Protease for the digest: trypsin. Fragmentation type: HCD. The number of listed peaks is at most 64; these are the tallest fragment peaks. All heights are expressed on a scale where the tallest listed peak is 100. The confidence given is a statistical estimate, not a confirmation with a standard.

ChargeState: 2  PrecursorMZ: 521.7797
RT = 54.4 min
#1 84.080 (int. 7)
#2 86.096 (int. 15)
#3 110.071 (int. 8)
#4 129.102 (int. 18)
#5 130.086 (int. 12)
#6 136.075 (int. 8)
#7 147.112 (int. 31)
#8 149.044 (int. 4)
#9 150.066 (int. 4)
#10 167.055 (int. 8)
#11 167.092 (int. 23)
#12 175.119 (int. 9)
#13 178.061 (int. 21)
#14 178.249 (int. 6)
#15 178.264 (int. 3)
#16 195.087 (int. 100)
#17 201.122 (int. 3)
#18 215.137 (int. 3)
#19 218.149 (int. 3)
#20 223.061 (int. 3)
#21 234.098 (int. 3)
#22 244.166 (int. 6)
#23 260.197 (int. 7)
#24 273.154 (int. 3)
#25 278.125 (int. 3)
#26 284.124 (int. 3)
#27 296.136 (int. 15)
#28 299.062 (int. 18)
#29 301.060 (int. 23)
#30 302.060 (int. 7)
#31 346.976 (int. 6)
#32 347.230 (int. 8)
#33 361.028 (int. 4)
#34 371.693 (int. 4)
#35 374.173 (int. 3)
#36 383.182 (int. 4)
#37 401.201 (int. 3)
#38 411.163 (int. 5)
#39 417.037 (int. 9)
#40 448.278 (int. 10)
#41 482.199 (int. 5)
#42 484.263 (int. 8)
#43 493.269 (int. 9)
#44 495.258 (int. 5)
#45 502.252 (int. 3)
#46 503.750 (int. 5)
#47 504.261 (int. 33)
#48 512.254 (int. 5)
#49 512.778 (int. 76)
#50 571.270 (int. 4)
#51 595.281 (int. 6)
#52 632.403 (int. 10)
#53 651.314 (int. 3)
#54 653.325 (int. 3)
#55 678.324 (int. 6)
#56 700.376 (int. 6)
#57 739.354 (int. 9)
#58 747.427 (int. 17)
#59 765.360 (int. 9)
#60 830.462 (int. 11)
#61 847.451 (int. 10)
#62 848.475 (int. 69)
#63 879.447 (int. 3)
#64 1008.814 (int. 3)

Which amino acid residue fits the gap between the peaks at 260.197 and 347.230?
A gap of 87.033 fits serine (S), residue mass 87.032.

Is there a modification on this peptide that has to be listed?
No, nothing to report.

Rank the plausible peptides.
{"GHTDAITSLK": "99%"}

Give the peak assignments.
b2	195.09
parent-H2O^2+	512.78
y8	848.48
y1	147.11
a2	167.09
y1-H2O	129.10
y7	747.43
b3	296.14
imm L/I	86.10
y1-NH3	130.09
y8-H2O	830.46
y4	448.28
y6	632.40
b8-H2O	765.36
y9^2+	493.27
y9-H2O^2+	484.26
imm H	110.07
y3	347.23
y2	260.20
imm K-NH3	84.08
b6	595.28
b7-H2O	678.32
b5	482.20
b4	411.16
b8-H2O^2+	383.18
b3-H2O	278.13
internal TDAI	401.20
internal IT	215.14
internal SL	201.12

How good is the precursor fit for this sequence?
Computed m/z 521.7800, giving -0.6 ppm error.

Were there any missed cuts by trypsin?
No missed sites.

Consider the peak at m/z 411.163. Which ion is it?
m/z 411.163 = b4; the first 4 residues (GHTD), charge 1+.

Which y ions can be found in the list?
y1, y2, y3, y4, y6, y7, y8 and y9.